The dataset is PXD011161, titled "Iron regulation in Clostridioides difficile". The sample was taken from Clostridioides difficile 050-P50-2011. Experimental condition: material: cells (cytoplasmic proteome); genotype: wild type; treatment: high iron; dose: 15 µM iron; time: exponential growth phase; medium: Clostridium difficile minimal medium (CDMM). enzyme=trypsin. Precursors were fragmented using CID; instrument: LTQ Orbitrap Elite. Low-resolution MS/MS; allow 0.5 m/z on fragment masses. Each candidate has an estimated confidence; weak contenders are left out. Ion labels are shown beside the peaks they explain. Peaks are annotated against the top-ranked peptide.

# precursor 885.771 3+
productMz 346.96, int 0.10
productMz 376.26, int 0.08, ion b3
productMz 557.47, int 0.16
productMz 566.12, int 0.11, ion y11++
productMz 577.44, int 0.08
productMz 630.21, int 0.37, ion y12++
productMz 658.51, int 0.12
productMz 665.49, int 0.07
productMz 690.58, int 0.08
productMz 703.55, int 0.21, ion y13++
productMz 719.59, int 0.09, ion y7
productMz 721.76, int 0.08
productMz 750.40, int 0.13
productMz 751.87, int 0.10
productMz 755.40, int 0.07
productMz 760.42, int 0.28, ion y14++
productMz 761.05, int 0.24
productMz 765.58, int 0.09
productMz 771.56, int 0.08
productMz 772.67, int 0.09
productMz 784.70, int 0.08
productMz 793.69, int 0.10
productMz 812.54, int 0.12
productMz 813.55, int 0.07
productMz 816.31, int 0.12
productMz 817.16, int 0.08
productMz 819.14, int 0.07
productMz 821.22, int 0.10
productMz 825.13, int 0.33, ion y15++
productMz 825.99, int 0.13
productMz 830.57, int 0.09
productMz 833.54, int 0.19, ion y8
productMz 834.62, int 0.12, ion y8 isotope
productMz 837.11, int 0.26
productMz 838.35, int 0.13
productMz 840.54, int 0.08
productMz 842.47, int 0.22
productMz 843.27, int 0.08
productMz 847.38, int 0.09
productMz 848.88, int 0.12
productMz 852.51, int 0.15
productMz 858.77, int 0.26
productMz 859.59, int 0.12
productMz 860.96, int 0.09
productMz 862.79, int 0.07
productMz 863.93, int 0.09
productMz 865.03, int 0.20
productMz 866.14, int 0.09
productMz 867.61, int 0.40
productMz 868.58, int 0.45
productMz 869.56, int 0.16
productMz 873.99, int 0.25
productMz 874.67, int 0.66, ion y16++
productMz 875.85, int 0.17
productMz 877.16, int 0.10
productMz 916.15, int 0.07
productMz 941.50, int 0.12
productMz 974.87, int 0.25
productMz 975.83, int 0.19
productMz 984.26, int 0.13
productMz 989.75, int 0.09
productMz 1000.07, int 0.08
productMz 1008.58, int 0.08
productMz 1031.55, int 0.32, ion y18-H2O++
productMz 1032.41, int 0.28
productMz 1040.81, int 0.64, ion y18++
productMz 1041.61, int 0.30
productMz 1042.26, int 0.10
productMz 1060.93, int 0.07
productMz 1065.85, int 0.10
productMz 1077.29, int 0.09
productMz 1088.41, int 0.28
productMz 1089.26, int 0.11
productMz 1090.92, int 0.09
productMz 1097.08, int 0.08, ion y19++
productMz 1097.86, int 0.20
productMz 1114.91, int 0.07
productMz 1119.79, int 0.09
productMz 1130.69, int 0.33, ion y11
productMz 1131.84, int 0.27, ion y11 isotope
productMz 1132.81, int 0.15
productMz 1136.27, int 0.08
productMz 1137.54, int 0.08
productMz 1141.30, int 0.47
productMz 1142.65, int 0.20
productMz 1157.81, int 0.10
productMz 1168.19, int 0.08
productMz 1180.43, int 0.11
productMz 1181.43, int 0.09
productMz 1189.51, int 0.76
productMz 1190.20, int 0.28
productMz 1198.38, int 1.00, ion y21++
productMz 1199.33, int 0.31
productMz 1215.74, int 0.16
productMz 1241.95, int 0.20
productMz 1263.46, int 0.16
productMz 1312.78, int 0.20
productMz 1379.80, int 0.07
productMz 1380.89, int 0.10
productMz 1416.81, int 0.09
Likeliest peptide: IFDSLNW[Dioxidation]VENM[Oxidation]KPSINTALETGK, 0.85
Mods: dioxidation on W7 and oxidation on M11
Chemical formula: C116H183N29O40S
Calculated mass: 2654.2898 Da
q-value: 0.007
Protein match: Pyruvate carboxylase (pycA, A0AAX3H520)
Residues whose order the peaks leave open: I1-F2, N6-W7, P13-I15, T17-K23